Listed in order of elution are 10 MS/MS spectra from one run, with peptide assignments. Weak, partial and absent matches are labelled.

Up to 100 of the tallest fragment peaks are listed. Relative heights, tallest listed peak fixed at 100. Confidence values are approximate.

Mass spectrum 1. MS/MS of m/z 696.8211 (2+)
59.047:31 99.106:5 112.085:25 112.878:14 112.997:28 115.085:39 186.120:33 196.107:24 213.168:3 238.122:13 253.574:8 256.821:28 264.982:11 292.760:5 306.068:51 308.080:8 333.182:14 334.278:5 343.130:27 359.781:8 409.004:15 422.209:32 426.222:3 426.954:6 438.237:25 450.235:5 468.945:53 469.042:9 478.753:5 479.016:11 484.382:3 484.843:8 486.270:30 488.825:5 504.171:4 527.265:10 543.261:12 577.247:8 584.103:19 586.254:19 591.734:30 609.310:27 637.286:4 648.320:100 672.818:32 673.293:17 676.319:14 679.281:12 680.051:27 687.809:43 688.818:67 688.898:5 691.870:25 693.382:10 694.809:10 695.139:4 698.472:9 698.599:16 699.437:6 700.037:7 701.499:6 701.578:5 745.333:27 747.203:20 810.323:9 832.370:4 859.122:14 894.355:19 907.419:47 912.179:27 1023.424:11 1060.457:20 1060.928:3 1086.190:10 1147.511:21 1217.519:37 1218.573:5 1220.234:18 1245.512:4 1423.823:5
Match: unknown

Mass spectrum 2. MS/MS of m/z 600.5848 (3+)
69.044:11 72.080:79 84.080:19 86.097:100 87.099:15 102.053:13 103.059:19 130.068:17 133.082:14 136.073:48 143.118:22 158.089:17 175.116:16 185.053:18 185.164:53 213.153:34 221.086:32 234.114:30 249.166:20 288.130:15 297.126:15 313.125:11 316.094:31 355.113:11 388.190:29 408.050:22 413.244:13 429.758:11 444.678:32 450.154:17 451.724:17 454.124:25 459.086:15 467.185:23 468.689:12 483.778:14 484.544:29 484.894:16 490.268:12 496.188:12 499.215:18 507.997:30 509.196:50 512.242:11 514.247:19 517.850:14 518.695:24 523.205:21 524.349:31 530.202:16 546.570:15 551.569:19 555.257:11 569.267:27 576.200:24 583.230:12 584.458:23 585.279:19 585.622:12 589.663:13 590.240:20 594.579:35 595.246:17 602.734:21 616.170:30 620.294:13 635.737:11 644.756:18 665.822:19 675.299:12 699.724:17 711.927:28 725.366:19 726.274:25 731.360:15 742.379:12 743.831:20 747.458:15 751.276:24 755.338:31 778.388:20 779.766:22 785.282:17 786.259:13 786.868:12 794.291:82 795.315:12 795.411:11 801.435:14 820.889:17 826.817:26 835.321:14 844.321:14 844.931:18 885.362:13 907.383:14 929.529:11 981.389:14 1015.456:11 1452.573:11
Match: LVSWYDNEWGYSSR plus a calcium ion in place of two protons (+37.947 Da), site not determined
Confidence: 0.90
Matched peaks: {"y1": 175.116, "y4": 512.242, "y5": 569.267, "y6": 755.338, "y8^2": 518.695, "y9^2": 576.200, "y12^2": 794.291, "y1-17": 158.089, "y12-18^2": 785.282, "y13-17^2": 835.321, "a2": 185.164, "precursor-18^3": 594.579, "immonium V": 72.080, "immonium L/I": 86.097, "immonium Y": 136.073, "immonium L/I 13C": 87.099}

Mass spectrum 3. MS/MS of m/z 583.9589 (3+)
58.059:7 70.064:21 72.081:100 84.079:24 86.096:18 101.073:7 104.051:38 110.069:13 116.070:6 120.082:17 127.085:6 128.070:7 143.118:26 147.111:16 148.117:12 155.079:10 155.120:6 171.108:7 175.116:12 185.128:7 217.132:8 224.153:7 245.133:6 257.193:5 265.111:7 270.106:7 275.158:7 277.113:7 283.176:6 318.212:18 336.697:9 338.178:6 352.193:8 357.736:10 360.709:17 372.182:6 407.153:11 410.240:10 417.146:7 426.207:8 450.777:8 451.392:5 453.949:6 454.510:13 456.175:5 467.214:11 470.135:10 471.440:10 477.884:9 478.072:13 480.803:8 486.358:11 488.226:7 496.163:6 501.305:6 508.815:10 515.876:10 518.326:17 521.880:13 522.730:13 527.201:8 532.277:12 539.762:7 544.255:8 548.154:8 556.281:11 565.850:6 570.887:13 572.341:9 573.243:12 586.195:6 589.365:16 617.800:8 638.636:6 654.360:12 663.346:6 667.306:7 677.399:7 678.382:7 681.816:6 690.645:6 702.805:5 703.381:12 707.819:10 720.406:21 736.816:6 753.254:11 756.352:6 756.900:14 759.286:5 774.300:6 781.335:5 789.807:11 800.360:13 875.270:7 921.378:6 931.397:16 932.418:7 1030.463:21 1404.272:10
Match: LPSAC[Carbamidomethyl]VGDMVMATVK[Carbamyl]K
Confidence: 0.25
Close rivals: LPSAC[Carbamidomethyl]VGDMVMATVKK[Carbamyl] [0.10]
The fragments leave the site open.
Matched peaks under the best match: {"y1": 147.111, "y2": 318.212, "y4": 518.326, "y5": 589.365, "y6": 720.406, "y6^2": 360.709, "y7^2": 410.240, "b8": 800.360, "b9": 931.397, "b10": 1030.463, "y4-17": 501.305, "y5-17": 572.341, "y6-17": 703.381, "y6-17^2": 352.193, "immonium P": 70.064, "immonium V": 72.081, "immonium K-17": 84.079, "immonium L/I": 86.096, "immonium M": 104.051}

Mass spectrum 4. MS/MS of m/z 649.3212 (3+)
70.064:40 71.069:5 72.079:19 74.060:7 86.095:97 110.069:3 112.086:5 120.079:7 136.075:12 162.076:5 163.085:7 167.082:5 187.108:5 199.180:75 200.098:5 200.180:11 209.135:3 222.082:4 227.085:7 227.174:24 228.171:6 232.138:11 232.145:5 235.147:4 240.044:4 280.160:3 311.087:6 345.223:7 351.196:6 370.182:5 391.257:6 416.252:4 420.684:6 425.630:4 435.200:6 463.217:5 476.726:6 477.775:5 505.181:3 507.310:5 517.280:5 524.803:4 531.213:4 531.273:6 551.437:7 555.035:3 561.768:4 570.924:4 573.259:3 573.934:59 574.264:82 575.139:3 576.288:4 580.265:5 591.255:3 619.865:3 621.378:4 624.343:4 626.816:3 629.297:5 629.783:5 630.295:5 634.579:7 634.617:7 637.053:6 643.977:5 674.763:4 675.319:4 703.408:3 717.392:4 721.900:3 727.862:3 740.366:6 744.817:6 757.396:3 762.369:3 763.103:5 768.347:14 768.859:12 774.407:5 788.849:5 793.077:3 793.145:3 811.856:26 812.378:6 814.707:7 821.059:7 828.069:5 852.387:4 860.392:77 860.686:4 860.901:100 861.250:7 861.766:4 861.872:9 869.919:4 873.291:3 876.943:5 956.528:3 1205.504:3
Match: no reliable match

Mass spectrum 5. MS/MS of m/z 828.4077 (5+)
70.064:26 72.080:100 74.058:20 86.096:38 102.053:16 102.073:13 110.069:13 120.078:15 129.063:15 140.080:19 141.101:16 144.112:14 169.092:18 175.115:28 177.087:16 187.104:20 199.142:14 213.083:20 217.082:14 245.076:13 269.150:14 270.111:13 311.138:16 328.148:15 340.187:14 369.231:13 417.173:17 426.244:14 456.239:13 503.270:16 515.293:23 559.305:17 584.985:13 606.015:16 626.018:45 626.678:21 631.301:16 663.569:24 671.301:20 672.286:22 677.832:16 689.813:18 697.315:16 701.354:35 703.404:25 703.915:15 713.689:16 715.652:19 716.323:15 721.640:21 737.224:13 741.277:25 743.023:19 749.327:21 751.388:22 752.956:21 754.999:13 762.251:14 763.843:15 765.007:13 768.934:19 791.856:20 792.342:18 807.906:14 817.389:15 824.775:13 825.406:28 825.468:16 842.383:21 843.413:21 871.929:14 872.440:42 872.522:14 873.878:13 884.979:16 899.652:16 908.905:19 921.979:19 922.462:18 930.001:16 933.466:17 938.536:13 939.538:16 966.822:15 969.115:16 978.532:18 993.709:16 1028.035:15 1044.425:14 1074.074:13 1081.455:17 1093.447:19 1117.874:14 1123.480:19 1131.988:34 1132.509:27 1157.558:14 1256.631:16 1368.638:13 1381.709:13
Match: no confident match

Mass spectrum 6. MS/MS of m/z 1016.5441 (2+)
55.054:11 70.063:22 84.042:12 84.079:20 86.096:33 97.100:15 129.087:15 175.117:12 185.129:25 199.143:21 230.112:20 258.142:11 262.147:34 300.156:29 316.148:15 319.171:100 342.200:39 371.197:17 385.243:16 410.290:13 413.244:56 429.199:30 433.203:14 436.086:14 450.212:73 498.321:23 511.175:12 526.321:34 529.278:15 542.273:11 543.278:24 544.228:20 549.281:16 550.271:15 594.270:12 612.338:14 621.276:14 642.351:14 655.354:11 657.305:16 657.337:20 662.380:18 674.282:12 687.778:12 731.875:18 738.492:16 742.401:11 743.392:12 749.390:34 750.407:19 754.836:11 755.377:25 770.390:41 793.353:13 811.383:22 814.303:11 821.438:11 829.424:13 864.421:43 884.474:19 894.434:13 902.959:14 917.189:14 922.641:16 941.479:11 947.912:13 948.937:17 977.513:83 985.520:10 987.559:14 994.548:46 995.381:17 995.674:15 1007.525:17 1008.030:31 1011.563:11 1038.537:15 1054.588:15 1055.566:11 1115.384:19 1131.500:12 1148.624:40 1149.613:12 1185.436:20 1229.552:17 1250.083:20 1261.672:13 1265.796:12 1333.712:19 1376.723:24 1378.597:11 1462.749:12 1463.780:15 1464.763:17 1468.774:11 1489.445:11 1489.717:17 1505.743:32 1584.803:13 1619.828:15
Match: no peptide assigned

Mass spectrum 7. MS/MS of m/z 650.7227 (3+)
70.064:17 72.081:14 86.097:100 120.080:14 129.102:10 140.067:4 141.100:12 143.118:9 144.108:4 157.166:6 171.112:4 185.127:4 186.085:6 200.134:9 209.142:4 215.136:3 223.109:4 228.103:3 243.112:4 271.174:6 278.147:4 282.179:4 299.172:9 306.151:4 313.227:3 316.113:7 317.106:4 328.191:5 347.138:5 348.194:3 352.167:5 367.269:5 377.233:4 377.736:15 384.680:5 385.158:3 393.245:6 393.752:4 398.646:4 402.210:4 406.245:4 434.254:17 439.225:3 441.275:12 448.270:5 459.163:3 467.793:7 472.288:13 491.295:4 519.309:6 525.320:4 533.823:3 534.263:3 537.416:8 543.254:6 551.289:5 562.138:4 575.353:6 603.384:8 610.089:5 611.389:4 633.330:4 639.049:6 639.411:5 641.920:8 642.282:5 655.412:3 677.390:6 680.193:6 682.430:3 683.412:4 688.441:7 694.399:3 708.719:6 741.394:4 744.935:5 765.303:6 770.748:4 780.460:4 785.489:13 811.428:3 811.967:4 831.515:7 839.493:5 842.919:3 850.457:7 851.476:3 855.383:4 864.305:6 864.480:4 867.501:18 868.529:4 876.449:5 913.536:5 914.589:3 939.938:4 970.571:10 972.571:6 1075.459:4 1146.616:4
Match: K[Carbamyl]VAVLGAAGGIGQPLALLMK
Confidence: 0.90
Explained intensity: 43%; Protein: Malate dehydrogenase (L484_018688, W9S9W9); Residues: 38-57
Matched peaks: {"y2": 278.147, "y5": 575.353, "y6": 688.441, "y7": 785.489, "y7^2": 393.245, "y8": 913.536, "y9": 970.571, "b2": 271.174, "b4": 441.275, "b6": 611.389, "b7": 682.430, "b8^2": 377.233, "b10": 867.501, "b10^2": 434.254, "b12^2": 519.309, "b17^2": 780.460, "y1-18": 129.102, "y10-17^2": 533.823, "b10-17": 850.457, "internal AGG": 186.085, "internal PLA": 282.179, "internal IGQ": 299.172, "immonium P": 70.064, "immonium V": 72.081, "immonium L/I": 86.097}

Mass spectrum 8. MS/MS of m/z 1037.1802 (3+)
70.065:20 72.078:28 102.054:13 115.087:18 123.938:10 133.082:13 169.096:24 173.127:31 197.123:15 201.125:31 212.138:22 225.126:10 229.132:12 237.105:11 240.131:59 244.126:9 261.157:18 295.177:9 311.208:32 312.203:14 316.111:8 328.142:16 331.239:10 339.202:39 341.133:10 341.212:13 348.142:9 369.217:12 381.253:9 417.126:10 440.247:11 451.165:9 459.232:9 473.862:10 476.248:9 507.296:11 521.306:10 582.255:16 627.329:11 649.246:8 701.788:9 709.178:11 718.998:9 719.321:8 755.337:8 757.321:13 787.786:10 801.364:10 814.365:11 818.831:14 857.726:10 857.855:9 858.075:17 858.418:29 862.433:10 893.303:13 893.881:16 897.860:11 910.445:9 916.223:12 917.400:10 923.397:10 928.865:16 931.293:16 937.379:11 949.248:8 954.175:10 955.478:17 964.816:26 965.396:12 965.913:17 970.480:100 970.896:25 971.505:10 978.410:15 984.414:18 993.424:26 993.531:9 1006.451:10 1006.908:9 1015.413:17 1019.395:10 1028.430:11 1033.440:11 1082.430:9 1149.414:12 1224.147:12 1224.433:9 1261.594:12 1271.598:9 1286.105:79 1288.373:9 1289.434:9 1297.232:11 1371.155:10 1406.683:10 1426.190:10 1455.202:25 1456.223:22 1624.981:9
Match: TVPAAVPAIVFLSGGQSEEEATLNLNAMNK and a calcium ion in place of two protons (+37.947 Da), position not fixed by the fragments
Confidence: 0.40
Matched peaks: {"y2": 261.157, "y16^2": 893.881, "y18^2": 965.913, "y24^2": 1286.105, "y26^2": 1371.155, "y27^2": 1406.683, "y28^2": 1455.202, "b2": 201.125, "b4": 369.217, "b5": 440.247, "y2-17": 244.126, "b6-18": 521.306, "a2": 173.127, "internal VPAA": 339.202, "internal VPAI": 381.253, "internal PAAVPA": 507.296, "immonium P": 70.065, "immonium V": 72.078, "immonium E": 102.054}

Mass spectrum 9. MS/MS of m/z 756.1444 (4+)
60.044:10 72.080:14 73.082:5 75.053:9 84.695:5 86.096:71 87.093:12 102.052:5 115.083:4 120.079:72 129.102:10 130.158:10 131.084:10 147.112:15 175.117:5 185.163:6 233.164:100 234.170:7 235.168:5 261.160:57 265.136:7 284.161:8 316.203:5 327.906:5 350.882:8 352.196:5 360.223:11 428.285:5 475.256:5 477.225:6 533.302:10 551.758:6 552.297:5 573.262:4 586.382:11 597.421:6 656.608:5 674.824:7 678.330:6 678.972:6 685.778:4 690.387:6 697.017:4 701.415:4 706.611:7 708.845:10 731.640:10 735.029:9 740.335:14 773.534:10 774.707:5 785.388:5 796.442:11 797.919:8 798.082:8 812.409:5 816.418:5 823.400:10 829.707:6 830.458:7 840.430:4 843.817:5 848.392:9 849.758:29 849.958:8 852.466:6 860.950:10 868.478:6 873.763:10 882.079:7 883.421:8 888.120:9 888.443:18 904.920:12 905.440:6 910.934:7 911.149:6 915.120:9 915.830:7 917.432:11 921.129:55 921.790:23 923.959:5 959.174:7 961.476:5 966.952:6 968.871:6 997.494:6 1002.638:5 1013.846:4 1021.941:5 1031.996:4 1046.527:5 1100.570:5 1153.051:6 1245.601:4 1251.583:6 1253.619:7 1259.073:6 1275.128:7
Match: FLVDPQTEGIILIGEIGGTAEEDAAALIK with a calcium ion in place of two protons (+37.947 Da); the site is not settled
Confidence: 0.40
Matched peaks: {"y1": 147.112, "y6": 586.382, "y7": 701.415, "y8": 830.458, "y13": 1245.601, "y17^2": 848.392, "y19^2": 961.476, "y21^2": 1046.527, "b2": 261.160, "b3": 360.223, "b4": 475.256, "b10": 1100.570, "y1-18": 129.102, "y23-17^2": 1153.051, "a2": 233.164, "immonium V": 72.080, "immonium L/I": 86.096, "immonium F": 120.079}

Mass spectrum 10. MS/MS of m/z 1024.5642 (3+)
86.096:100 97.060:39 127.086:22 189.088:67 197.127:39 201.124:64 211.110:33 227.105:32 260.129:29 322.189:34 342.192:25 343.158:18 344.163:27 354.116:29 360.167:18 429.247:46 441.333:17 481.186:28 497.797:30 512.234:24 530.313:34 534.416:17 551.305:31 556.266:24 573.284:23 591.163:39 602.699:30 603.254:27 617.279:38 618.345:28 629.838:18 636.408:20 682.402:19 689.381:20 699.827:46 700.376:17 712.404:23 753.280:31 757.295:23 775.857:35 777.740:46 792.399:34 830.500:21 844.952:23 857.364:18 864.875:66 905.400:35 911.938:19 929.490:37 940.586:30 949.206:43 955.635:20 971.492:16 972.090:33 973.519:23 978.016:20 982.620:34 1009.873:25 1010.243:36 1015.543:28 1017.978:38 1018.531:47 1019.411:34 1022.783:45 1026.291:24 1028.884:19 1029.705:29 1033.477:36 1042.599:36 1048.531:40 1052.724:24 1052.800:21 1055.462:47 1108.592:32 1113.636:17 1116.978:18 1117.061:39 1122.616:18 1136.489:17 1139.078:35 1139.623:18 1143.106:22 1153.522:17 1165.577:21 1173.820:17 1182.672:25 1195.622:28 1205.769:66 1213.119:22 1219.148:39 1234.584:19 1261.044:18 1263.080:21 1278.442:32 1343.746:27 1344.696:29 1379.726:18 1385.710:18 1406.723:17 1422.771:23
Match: none found

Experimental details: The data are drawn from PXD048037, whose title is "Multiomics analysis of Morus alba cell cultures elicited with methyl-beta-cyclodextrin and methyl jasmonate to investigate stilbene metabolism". Organism(s): Morus alba. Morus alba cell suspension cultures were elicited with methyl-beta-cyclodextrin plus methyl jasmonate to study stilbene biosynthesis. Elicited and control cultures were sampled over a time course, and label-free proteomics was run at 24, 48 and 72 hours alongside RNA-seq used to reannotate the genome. enzyme=trypsin. Mass spectrometer: 6550 iFunnel Q-TOF LC/MS. Fragmentation method: CID.